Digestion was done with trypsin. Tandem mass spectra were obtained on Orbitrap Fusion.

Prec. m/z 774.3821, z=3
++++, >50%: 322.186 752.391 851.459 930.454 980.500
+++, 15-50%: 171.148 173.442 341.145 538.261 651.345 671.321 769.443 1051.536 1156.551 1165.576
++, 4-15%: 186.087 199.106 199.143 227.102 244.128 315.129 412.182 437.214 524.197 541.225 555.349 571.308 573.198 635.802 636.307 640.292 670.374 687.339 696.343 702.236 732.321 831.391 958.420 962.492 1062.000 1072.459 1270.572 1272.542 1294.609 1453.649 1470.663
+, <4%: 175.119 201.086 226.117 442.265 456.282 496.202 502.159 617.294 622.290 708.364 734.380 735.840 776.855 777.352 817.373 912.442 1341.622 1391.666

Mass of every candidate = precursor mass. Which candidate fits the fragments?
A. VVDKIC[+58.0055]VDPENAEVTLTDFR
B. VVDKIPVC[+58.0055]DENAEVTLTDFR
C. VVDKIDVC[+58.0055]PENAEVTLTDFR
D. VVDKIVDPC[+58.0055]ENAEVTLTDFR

Answer: C
Matching the b and y ions to the spectrum gives 24 for A, 21 for B, 27 for C and 23 for D.

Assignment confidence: firm, 99%
Fragment ions: 171.15 a2, 175.12 y1, 186.09 int NA, 199.11 int PE-CO, 199.14 b2, 201.09 int AE, 227.10 int PE, 244.13 int DK, 315.13 int ENA, 322.19 y2, 341.15 int PEN, 412.18 int PENA, 437.21 y3, 442.27 b4, 456.28 int VDKI, 502.16 int C[+58.0055]PEN, 538.26 y4, 541.23 int PENAE, 555.35 b5, 635.80 b11++, 636.31 b11++ 13C, 640.29 int PENAEV, 651.35 y5, 670.37 b6, 671.32 b12++, 687.34 y12-H2O++, 696.34 y12++, 734.38 y6-H2O, 735.84 b13++, 752.39 y6, 769.44 b7, 776.86 y13++, 777.35 y13++ 13C, 817.37 y14-H2O++, 851.46 y7, 912.44 b8-H2O, 930.45 b8, 962.49 y8-H2O, 980.50 y8, 1051.54 y9, 1062.00 y18++, 1156.55 b10, 1165.58 y10, 1294.61 y11, 1341.62 b12, 1391.67 y12, 1453.65 b13-NH3, 1470.66 b13